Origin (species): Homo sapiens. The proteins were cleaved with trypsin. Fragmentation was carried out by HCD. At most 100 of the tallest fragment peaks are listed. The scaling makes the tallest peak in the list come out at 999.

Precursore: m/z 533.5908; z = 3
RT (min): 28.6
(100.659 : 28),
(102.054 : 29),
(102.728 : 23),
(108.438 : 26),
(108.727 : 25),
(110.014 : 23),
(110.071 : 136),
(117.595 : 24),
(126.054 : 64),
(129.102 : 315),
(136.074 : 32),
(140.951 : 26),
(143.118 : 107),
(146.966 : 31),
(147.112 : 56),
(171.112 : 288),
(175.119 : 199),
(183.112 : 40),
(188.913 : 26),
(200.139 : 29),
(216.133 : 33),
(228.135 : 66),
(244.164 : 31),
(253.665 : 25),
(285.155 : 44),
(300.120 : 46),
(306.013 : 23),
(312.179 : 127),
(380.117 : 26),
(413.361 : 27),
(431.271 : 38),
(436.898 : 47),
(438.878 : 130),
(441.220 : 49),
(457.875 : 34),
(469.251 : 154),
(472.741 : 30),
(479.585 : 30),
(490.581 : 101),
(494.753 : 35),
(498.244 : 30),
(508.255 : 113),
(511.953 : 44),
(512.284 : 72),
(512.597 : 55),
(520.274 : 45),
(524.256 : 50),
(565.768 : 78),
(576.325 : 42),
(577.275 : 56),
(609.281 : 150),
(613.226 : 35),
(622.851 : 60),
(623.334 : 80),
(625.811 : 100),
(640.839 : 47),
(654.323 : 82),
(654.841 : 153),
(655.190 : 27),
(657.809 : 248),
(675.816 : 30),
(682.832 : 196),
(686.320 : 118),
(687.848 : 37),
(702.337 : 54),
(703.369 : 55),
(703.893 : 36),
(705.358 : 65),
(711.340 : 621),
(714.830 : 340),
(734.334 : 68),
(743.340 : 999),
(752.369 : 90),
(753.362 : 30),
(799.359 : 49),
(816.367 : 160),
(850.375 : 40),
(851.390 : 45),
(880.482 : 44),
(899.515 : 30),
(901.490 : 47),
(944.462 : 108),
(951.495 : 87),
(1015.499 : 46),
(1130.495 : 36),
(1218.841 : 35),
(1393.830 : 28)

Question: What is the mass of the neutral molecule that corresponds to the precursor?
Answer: 1597.751 Da, the result of (m/z minus 1.00728) times 3.

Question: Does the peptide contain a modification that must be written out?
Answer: Yes, specifically oxidation on M12.

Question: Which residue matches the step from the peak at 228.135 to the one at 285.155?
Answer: Gap: 57.020 | Match: glycine (G) | Residue mass: 57.021

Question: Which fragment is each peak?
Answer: 175.119 = y1 +R | 312.179 = y2 +H | 441.220 = y3 +E | 816.367 = y6 +EVM[Oxidation] | 944.462 = y7 +K | 1015.499 = y8 +A | 508.255 = y8++ | 565.768 = y9++ +D | 609.281 = y10++ +S | 657.809 = y11++ +P | 686.320 = y12++ +G | 714.830 = y13++ +G | 743.340 = y14++ +G | 171.112 = b2 +LG | 228.135 = b3 +G | 285.155 = b4 +G | 524.256 = y4-CH4SO | 752.369 = y6-CH4SO | 951.495 = y8-CH4SO | 625.811 = y11-CH4SO++ | 654.323 = y12-CH4SO++ | 682.832 = y13-CH4SO++ | 711.340 = y14-CH4SO++ | 734.334 = y14-H2O++ | 143.118 = a2 | 200.139 = a3 | 300.120 = internal PSD | 102.054 = imm(E) | 110.071 = imm(H)

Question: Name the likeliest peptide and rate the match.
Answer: LGGGPSDAKEVM[Oxidation]EHR
Confidence: 99%

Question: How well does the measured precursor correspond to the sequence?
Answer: Expected m/z 533.5912; deviation -0.8 ppm.

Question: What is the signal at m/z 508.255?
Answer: You are looking at y8++ at m/z 508.255, which corresponds to the last 8 residues (AKEVMEHR), charge 2+.

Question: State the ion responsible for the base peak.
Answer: The annotation at m/z 743.340 is y14++, which stands for the last 14 residues (GGGPSDAKEVMEHR), charge 2+.

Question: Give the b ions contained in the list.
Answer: b2, b3 and b4.